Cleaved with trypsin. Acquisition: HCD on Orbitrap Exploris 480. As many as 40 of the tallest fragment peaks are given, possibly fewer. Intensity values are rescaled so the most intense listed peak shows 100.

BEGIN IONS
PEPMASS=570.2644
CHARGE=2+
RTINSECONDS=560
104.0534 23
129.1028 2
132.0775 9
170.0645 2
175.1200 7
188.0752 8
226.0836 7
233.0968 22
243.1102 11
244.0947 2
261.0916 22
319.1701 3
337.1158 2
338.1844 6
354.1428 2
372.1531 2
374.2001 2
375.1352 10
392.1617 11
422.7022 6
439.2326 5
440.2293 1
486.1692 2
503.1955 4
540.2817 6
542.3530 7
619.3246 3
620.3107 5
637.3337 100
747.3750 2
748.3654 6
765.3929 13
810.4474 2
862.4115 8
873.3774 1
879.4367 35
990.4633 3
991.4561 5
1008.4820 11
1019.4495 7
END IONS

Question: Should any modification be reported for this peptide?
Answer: Modifications to report: none.

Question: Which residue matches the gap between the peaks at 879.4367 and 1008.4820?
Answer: Taking the difference yields 129.0453, in agreement with glutamate (E), residue mass 129.0426.

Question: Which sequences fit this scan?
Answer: {"MENQPTTYR": "99%"}

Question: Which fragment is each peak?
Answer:
637.3337 → y5
879.4367 → y7
104.0534 → immonium M
261.0916 → b2
233.0968 → a2
765.3929 → y6
1008.4820 → y8
243.1102 → int NQ
375.1352 → b3
862.4115 → y7-NH3
226.0836 → int EN-H2O
175.1200 → y1
540.2817 → y4
748.3654 → y6-NH3
338.1844 → y2
991.4561 → y8-NH3
439.2326 → y3
620.3107 → y5-NH3
503.1955 → b4
319.1701 → y5++
990.4633 → y8-H2O
619.3246 → y5-H2O
354.1428 → int ENQ-H2O
486.1692 → b4-NH3
372.1531 → int ENQ
244.0947 → int EN

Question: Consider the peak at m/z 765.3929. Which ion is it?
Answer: The identity of the m/z 765.3929 peak is y6: the last 6 residues (QPTTYR), charge 1+.

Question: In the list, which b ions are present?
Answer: b2, b3 and b4.

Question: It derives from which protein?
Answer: (Fe-S)-binding protein (C3Y92_10680, A0A4V0YQV9, Solidesulfovibrio carbinolicus), residues 1 to 9.